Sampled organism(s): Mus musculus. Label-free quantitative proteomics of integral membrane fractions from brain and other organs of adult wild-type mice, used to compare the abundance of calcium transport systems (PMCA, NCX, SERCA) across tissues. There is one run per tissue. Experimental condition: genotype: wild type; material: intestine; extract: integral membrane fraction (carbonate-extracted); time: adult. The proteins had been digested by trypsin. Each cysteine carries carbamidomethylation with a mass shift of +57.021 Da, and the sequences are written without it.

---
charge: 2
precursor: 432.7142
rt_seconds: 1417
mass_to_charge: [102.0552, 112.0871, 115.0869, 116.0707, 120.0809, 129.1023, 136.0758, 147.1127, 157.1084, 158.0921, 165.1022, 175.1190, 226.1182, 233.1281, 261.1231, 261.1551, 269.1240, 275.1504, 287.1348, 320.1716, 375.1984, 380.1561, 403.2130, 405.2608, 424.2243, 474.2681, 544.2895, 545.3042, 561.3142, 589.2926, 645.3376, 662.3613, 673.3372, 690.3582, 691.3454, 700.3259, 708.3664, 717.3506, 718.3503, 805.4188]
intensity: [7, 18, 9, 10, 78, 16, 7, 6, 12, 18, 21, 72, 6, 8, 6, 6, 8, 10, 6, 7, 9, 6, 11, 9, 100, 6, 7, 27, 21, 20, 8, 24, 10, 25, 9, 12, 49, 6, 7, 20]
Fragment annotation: y1 at 147.1127 | y2 at 261.1551 | y3 at 375.1984 | y4 at 474.2681 | y5 at 589.2926 | y6 at 717.3506 | y1-H2O at 129.1023 | y6-NH3 at 700.3259 | immonium F at 120.0809
Best hit: FQDVNNK (confidence 0.99)
Formula: C37H57N11O13
Calculated monoisotopic mass: 863.4137 Da
Explained intensity: 22%
From protein: Monocarboxylate transporter 10 (Slc16a10, Q3U9N9)
Neutral mass: 863.414 Da
Residues whose order the peaks leave open: none